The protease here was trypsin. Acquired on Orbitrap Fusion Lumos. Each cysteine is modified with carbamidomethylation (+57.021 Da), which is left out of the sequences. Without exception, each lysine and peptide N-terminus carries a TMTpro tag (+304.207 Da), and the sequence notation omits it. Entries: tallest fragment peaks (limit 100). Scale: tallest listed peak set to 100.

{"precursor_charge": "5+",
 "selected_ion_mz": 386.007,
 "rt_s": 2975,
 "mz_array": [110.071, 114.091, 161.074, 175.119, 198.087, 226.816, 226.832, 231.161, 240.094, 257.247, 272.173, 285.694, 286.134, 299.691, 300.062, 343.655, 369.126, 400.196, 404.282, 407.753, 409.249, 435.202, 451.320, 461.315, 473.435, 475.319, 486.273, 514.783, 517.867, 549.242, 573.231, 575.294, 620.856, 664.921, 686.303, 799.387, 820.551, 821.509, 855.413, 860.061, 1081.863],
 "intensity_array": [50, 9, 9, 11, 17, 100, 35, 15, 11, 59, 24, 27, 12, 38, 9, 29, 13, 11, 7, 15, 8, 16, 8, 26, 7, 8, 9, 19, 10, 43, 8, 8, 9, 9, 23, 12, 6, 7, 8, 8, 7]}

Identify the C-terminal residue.
Arginine (R).

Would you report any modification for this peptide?
Modifications to report: none.

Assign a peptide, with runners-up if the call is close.
RHPFEGVLHNMER [99%]

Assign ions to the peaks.
110.071 = Imm-H, 175.119 = y1, 231.161 = b1²⁺, 299.691 = b2²⁺, 343.655 = y5²⁺, 400.196 = y6²⁺, 435.202 = y3, 461.315 = b1, 486.273 = b5²⁺, 514.783 = b6²⁺, 549.242 = y4, 620.856 = b8²⁺, 686.303 = y5, 799.387 = y6